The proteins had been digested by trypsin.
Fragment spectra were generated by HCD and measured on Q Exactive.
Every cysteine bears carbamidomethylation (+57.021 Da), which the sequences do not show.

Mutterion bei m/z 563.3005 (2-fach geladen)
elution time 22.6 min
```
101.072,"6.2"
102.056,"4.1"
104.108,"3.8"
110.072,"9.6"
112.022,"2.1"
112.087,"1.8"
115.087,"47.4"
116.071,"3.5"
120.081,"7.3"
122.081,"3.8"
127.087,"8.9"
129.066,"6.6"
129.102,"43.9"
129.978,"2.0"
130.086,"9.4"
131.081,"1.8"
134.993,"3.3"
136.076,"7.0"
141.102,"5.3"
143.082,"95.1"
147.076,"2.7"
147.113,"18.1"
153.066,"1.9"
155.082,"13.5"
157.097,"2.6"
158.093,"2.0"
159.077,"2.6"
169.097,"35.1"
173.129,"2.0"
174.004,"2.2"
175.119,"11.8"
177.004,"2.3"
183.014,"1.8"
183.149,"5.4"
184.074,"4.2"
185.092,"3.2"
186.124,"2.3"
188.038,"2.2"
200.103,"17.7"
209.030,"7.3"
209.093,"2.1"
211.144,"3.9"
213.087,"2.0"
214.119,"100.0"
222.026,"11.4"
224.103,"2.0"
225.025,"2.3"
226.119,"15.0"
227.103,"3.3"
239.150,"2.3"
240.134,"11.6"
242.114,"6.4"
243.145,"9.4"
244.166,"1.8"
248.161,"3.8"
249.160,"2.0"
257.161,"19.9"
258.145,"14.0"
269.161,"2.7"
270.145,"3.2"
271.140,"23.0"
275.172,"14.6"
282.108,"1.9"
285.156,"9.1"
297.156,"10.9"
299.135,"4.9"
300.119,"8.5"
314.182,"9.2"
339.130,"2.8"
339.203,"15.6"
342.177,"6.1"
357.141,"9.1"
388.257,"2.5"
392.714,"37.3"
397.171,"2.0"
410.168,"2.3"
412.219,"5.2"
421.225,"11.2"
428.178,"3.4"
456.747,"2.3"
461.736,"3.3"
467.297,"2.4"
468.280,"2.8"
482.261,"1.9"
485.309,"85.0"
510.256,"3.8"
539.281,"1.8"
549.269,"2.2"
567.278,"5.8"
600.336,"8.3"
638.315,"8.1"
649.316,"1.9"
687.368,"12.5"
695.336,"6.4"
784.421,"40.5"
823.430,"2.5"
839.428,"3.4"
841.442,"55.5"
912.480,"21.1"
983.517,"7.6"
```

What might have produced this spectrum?
AAAAGPSDPIQK (99%)

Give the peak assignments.
214.119: b3 | 143.082: b2 | 485.309: y4 | 841.442: y8 | 115.087: a2 | 129.102: y1-H2O | 784.421: y7 | 392.714: y7++ | 271.140: int. AAAG | 912.480: y9 | 257.161: y2-H2O | 147.113: y1 | 200.103: int. AAG | 339.203: int. PIQ | 226.119: int. AGP | 275.172: y2 | 258.145: y2-NH3 | 155.082: int. GP | 687.368: y6 | 421.225: y8++ | 297.156: int. AAGP | 130.086: y1-NH3 | 314.182: a5 | 285.156: b4 | 357.141: int. GPSD | 127.087: int. GP-CO | 300.119: int. PSD | 600.336: y5 | 638.315: int. PSDPIQ | 983.517: y10 | 129.066: int. AG | 242.114: int. GPS | 101.072: Q immonium | 342.177: b5 | 183.149: int. PI-CO | 412.219: y8-H2O++ | 211.144: int. PI | 510.256: int. PSDPI | 185.092: int. PS | 468.280: y4-NH3 | 157.097: int. PS-CO | 388.257: y3 | 823.430: y8-H2O | 467.297: y4-H2O | 456.747: y9++ | 186.124: a3 | 213.087: int. DP | 397.171: int. PSDP | 224.103: int. GPS-H2O | 282.108: int. PSD-H2O